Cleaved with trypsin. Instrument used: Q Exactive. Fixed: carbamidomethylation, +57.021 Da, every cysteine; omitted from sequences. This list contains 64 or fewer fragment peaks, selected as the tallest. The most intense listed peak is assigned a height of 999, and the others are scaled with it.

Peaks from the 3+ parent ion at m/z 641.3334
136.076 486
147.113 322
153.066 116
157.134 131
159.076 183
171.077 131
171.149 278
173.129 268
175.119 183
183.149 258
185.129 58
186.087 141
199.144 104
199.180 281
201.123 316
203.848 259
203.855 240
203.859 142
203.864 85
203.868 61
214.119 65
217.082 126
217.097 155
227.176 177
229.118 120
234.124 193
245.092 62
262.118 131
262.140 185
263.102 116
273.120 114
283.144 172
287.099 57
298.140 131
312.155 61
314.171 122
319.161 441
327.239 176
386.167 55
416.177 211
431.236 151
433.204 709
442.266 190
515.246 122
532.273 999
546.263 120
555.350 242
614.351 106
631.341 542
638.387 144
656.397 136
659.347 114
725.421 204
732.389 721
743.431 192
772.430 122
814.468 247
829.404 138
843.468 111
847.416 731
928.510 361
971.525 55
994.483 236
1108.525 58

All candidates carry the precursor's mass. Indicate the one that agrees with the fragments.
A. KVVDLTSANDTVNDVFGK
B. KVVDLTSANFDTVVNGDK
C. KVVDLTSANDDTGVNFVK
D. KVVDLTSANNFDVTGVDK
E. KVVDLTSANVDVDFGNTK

Best fit: B
Matched b and y ions: 10 for A, 17 for B, 10 for C, 11 for D and 10 for E.

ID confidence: 99%
What each peak is: y1 147.113; y2 262.140; y3 319.161; y4 433.204; y5 532.273; y6 631.341; y7 732.389; y8 847.416; y9 994.483; y10 1108.525; b3 327.239; b4 442.266; b5 555.350; b6 656.397; b7 743.431; b8 814.468; b9 928.510; y4-17 416.177; y5-17 515.246; y8-18 829.404; b6-18 638.387; b7-18 725.421; internal SA 159.076; internal VV-28 171.149; internal TV-28 173.129; internal AN 186.087; internal VV 199.144; internal TV 201.123; internal VN 214.119; internal DT 217.082; internal DL 229.118; internal NF-28 234.124; internal NF 262.118; internal FD 263.102; internal SAN 273.120; internal NGD 287.099; internal VVD 314.171; internal VNGD 386.167